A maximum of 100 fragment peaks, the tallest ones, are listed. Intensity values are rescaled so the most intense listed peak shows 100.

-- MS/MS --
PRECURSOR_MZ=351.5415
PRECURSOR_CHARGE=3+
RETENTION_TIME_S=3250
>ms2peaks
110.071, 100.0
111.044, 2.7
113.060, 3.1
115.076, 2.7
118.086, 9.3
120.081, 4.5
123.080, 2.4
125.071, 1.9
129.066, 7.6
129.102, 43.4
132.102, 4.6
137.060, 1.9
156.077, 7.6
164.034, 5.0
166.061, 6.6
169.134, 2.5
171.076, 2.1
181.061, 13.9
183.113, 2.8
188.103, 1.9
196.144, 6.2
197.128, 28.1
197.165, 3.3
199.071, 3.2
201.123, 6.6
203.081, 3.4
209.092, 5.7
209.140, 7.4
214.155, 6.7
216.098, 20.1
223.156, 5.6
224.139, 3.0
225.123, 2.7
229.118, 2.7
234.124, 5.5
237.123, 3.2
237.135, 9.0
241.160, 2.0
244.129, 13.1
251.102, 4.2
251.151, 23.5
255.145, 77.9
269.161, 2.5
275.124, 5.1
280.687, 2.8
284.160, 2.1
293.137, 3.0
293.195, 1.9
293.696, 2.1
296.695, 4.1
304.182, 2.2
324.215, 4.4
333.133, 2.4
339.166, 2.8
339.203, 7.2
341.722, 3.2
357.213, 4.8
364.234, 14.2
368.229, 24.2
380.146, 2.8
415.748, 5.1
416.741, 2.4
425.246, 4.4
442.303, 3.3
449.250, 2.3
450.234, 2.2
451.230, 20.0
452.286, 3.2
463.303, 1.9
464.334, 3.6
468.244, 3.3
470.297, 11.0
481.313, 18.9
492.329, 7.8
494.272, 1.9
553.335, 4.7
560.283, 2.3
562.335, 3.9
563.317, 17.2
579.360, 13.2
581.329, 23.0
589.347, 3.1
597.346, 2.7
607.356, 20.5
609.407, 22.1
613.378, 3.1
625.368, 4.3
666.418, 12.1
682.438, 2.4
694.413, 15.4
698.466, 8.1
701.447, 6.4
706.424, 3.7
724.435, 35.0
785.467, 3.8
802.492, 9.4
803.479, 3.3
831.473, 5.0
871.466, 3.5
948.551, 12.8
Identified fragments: Imm-H at 110.071, y2 at 255.145, y6 at 724.435, y3 at 368.229, y5 at 609.407, b2 at 216.098, y4 at 481.313, int LLH at 364.234, y8-NH3 at 948.551, int IDKL at 470.297, y1 at 118.086, y2-H2O at 237.135, int KLLH at 492.329, int IDK at 357.213, y5-NH3++ at 296.695, y6-H2O at 706.424, b2-NH3 at 199.071, y4++ at 241.160, y4-H2O at 463.303, a2 at 188.103
Sequence: SQIDKLLHV, probability 99%
PTMs: none
Theoretical neutral mass: 1051.6026 Da
Mass error: +0.1 ppm
Explained intensity: 43%
From protein: Serpin B7 (SERPINB7, O75635)
Protein positions: 52-60
Order not shown by the fragments: S1-Q2

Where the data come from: The specimen is from Homo sapiens. The sample: material: lung tumor tissue; clinical group: non-small cell lung carcinoma; extract: MHC class I immunoprecipitation (W6/32), eluted peptides. Measurement was carried out with no protease digestion. Measured on orbitrap.